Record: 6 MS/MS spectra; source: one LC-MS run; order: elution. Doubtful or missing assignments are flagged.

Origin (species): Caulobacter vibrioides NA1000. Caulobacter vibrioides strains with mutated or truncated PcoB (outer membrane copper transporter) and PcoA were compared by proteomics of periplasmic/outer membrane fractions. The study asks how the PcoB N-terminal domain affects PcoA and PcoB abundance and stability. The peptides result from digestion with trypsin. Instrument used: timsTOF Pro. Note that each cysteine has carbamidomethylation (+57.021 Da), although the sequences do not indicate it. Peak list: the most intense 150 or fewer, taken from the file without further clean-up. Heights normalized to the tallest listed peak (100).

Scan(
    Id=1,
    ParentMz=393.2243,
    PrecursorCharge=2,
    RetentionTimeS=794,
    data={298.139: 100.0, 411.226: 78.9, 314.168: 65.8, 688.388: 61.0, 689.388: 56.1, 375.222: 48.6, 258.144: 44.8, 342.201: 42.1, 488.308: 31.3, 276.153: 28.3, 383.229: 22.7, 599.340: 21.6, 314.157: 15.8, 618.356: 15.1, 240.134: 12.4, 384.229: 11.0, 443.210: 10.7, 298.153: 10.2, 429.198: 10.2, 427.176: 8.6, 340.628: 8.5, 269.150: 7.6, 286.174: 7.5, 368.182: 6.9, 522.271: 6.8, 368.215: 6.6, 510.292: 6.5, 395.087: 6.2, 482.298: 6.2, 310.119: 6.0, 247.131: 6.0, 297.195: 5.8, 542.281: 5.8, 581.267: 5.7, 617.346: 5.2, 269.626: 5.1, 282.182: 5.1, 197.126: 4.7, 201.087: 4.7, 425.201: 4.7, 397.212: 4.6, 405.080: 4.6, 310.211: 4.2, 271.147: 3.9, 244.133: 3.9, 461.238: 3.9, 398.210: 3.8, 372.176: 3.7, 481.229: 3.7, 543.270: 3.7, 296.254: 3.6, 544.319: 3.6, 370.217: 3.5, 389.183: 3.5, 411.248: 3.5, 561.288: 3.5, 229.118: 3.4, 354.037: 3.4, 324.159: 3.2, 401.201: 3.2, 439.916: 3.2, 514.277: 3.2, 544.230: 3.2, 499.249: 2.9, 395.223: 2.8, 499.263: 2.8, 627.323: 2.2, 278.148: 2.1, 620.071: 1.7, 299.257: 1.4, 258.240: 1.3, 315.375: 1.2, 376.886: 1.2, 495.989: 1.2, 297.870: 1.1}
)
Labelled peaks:
m/z 276.153: y2
m/z 375.222: y3
m/z 488.308: y4
m/z 617.346: y5
m/z 688.388: y6
m/z 298.139: b3
m/z 411.226: b4
m/z 510.292: b5
m/z 258.144: y2-H2O
m/z 599.340: y5-H2O
m/z 383.229: a4
m/z 482.298: a5
m/z 201.087: int. AE
m/z 229.118: int. VE
m/z 314.168: int. AEI
m/z 342.201: int. EIV
m/z 384.229: a4 isotope
Shortlist: {"PAEIVEK": "75%", "other": "25%"}
Measured neutral mass: 784.434 Da

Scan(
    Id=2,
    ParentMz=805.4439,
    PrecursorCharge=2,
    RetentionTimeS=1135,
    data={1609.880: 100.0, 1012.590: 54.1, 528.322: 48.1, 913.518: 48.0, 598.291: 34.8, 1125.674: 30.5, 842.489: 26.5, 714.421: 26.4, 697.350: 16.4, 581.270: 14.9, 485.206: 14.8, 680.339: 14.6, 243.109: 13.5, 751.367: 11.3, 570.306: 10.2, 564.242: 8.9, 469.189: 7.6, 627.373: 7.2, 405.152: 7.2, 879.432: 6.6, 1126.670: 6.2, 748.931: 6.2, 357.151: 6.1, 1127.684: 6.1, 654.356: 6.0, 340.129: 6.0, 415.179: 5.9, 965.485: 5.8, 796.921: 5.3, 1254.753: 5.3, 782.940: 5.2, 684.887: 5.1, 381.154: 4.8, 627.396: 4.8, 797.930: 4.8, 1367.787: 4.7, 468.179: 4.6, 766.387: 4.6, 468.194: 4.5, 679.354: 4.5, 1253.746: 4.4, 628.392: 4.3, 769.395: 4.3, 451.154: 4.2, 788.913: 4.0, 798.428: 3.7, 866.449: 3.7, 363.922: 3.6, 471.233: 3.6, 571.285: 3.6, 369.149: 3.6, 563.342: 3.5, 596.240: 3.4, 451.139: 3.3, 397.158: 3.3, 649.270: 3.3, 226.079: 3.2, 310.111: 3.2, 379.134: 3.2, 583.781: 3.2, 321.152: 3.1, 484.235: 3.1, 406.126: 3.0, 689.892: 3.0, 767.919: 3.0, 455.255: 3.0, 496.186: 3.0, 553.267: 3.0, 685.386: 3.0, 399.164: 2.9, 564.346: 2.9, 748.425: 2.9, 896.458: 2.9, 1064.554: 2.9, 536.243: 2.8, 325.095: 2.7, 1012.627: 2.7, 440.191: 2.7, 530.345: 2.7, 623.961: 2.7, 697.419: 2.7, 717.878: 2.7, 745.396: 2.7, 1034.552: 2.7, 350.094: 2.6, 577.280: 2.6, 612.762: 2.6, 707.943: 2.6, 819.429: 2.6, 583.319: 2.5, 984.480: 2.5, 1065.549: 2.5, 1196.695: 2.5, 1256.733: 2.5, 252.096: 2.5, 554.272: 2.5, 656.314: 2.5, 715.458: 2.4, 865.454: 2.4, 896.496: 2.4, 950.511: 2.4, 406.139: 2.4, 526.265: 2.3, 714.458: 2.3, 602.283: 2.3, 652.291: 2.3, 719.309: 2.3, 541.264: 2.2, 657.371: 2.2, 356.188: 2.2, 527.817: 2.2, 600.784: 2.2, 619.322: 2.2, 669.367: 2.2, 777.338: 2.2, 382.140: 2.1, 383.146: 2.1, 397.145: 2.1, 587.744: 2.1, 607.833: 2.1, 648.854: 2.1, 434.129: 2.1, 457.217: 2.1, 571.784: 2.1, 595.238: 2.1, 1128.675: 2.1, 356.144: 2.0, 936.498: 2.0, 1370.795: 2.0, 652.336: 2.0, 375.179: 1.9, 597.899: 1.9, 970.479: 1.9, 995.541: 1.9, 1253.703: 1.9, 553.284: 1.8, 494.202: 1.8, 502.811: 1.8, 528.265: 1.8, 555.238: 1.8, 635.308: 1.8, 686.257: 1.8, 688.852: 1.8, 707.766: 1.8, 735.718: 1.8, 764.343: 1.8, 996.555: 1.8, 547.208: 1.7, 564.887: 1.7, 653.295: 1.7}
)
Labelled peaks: -
Shortlist: none found
Measured neutral mass: 1608.873 Da

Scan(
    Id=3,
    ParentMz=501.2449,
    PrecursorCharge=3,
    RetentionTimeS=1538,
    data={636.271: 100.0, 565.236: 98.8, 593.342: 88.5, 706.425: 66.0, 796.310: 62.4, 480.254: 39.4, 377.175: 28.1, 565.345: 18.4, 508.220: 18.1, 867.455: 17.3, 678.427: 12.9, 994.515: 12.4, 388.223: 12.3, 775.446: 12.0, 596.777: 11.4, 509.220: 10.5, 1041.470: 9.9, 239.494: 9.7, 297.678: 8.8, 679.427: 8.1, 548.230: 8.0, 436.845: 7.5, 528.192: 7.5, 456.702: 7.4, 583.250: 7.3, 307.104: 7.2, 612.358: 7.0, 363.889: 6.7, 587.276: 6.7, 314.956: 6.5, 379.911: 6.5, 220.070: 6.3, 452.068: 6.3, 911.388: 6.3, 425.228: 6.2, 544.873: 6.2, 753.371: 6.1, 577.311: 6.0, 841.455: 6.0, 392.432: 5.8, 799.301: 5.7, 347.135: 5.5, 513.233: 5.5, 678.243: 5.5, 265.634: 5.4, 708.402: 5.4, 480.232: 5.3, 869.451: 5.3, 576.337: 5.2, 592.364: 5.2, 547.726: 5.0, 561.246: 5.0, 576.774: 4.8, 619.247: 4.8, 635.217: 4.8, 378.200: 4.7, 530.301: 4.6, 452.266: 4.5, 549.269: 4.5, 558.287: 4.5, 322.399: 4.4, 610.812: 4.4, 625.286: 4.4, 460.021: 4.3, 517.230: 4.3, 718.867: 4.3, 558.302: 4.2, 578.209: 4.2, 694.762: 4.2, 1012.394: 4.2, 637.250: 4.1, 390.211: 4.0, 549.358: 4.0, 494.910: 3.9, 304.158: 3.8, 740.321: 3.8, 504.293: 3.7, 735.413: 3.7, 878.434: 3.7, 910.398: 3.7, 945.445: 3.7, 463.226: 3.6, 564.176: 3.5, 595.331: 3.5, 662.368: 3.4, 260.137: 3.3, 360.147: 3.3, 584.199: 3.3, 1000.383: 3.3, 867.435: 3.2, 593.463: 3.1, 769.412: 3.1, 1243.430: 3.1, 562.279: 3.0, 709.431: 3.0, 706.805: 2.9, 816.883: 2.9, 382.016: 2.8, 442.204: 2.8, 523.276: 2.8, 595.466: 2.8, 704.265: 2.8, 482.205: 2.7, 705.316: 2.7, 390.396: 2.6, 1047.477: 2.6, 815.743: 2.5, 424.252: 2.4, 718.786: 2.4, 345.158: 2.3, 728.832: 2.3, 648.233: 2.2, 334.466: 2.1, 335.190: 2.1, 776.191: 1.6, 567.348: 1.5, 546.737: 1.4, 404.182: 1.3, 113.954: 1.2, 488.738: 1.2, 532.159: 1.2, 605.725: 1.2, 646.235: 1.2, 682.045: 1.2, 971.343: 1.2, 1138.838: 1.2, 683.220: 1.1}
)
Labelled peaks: -
Shortlist: no reliable match
Measured neutral mass: 1500.713 Da

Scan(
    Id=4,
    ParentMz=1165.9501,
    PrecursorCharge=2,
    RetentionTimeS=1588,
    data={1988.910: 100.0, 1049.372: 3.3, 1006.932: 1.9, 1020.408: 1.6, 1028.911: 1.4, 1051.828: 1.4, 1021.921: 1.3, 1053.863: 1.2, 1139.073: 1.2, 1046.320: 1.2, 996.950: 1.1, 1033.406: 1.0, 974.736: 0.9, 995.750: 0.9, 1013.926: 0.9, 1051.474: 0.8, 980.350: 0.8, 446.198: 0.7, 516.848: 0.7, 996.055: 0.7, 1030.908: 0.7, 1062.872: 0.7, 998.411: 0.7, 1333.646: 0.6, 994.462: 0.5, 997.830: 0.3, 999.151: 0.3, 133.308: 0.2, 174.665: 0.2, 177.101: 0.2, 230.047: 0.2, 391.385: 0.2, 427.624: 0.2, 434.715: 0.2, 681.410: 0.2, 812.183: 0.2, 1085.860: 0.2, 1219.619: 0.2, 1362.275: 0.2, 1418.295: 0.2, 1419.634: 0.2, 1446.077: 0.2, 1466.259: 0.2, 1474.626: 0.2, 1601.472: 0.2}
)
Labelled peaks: -
Shortlist: none found
Measured neutral mass: 2329.886 Da

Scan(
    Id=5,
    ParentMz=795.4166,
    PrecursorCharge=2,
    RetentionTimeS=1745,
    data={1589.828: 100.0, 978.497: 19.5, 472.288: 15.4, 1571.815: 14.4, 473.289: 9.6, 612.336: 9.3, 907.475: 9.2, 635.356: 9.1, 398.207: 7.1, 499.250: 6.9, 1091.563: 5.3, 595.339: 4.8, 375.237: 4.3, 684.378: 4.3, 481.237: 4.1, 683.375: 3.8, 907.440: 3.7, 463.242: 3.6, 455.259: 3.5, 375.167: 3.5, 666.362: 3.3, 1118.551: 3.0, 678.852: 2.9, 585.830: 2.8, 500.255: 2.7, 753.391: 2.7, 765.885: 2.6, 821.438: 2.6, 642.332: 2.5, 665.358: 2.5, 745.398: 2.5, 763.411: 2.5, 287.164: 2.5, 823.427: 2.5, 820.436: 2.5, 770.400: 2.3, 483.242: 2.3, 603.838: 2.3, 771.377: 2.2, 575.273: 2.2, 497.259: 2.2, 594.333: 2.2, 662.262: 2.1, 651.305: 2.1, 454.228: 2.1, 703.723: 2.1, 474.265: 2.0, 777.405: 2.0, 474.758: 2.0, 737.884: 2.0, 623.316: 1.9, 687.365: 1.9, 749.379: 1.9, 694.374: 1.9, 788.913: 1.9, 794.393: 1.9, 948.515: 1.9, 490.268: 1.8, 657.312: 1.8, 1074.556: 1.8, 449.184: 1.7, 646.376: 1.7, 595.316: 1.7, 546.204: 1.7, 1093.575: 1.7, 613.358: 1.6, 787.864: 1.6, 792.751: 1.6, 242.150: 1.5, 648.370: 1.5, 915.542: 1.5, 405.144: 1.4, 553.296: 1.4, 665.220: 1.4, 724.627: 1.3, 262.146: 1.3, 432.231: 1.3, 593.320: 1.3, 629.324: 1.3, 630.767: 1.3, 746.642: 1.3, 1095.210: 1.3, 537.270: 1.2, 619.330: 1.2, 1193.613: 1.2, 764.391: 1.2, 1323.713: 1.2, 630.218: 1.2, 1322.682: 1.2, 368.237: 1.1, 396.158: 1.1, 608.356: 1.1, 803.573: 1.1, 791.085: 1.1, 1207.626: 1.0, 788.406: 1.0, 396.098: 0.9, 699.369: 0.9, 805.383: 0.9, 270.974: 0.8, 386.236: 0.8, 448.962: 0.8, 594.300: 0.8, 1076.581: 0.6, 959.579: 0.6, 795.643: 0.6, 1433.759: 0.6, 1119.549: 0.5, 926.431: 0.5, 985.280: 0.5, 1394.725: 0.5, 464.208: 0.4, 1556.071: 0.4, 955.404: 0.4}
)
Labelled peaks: -
Shortlist: unidentified
Measured neutral mass: 1588.819 Da

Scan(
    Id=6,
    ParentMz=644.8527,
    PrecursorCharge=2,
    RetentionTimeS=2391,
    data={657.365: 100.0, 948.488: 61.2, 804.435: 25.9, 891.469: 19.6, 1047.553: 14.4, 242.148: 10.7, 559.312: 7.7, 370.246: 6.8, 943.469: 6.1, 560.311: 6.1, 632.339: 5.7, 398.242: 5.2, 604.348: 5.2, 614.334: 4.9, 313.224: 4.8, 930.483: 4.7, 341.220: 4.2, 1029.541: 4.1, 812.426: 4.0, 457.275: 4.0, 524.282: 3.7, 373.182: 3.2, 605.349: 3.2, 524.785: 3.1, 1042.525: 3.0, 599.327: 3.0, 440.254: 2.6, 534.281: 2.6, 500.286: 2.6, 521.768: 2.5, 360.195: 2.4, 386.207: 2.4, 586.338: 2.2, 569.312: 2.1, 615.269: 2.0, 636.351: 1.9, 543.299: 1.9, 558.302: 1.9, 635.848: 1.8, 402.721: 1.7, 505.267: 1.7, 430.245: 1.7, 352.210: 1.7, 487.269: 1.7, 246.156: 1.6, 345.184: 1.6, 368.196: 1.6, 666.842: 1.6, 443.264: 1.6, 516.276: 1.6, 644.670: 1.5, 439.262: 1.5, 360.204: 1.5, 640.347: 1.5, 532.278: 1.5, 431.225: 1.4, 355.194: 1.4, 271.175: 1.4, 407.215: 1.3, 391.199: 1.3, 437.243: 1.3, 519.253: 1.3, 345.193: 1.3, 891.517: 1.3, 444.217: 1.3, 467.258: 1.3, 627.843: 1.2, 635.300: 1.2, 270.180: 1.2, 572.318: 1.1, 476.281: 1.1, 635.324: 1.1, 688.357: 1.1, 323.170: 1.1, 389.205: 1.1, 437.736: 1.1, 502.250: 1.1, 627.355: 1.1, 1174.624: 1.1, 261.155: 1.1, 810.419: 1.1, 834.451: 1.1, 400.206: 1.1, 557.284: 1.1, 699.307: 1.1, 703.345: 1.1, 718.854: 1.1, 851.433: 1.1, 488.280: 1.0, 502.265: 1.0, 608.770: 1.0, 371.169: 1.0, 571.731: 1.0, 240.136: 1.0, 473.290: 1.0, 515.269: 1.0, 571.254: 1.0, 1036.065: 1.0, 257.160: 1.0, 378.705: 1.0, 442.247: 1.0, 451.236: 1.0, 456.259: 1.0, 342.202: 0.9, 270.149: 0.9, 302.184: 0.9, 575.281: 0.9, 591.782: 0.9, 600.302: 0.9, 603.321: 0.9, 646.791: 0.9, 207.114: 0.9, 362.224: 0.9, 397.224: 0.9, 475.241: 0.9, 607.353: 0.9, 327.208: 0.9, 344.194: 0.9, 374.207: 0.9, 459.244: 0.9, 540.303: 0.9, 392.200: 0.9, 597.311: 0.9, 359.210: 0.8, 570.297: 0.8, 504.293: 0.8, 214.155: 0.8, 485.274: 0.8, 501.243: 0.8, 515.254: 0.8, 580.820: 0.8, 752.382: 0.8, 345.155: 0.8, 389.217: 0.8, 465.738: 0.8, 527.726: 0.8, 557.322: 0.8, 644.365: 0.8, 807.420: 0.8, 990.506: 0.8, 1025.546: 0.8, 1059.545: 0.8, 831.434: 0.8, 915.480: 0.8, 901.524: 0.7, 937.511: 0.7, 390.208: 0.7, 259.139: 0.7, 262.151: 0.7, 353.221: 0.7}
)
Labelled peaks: -
Shortlist: unassigned
Measured neutral mass: 1287.691 Da